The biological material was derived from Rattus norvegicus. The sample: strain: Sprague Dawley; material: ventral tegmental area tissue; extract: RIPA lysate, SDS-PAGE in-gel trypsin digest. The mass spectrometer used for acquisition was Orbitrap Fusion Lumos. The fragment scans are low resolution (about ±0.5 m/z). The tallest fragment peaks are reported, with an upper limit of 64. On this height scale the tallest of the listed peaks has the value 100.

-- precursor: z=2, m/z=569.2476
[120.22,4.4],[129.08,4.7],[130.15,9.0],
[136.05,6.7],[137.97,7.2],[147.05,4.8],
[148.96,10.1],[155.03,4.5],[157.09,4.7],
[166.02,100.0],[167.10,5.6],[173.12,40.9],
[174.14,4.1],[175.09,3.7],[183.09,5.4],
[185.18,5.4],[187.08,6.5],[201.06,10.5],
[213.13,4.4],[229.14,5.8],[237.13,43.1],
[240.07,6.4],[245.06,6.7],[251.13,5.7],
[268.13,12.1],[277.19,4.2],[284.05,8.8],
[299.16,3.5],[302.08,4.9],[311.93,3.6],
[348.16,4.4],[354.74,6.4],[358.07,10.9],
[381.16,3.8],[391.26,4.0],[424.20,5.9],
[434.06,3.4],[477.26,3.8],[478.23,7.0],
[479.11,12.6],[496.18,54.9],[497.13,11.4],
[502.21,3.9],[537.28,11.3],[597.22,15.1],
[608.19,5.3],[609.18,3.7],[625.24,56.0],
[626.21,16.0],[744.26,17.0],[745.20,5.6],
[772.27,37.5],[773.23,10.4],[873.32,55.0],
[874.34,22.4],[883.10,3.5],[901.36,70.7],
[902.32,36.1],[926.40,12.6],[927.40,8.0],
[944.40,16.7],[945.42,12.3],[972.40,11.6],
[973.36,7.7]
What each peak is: 166.02 -> y_1+ +M(ox) | 237.13 -> y_2+ +A | 268.13 -> b_2+ +(-nh3)-QR | 381.16 -> b_3+ +I | 496.18 -> b_4+ +D | 625.24 -> b_5+ +E | 772.27 -> b_6+ +F | 901.36 -> b_7+ +E | 972.40 -> b_8+ +A | 148.96 -> y_1-NH3+ | 348.16 -> y_3-H2O+ | 251.13 -> b_2-NH3+ | 478.23 -> b_4-H2O+ | 479.11 -> b_4-NH3+ | 608.19 -> b_5-NH3+ | 240.07 -> a_2+ | 597.22 -> a_5+ | 944.40 -> a_8+ | 497.13 -> b_4+ 13C | 626.21 -> b_5+ 13C | 773.23 -> b_6+ 13C | 902.32 -> b_7+ 13C | 973.36 -> b_8+ 13C
Peptide: (-nh3)-QRIDEFEAM(ox)
Assignment confidence: 99%
Not ruled out: none
Modifications: ammonia loss on the N-terminus and oxidation on M9
Molecular formula: C48H72N12O18S
Theoretical neutral mass: 1136.4808 Da
Intensity explained: 61%
Bonds covered: 7 of 8
Protein: Ezrin (Ezr, P31977)
Neutral mass: 1136.481 Da
Residues the ladder does not order: Q1-R2